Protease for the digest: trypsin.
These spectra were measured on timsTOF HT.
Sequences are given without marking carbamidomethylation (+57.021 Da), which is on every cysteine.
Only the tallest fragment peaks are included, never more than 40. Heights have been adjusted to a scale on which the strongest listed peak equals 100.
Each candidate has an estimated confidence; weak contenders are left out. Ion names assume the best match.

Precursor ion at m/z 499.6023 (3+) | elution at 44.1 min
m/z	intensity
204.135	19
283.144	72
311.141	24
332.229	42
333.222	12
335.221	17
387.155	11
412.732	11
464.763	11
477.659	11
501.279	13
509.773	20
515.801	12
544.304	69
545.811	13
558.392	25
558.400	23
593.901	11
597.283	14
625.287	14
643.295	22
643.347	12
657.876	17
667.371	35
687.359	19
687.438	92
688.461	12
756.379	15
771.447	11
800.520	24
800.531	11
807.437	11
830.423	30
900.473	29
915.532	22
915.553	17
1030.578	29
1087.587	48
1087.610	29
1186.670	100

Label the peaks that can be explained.
204.135 (y2); 332.229 (y3); 558.400 (y5); 687.438 (y6); 800.520 (y7); 915.553 (y8); 1030.578 (y9); 515.801 (y9(2+)); 1087.610 (y10); 544.304 (y10(2+)); 1186.670 (y11); 667.371 (y12(2+)); 311.141 (b2); 335.221 (y6-H2O(2+)); 283.144 (a2)

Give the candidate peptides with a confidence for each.
YFVGDDLELLKGK
Chance of being right: 99%

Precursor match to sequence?
Theoretical m/z = 499.6047, thus error = -4.8 ppm.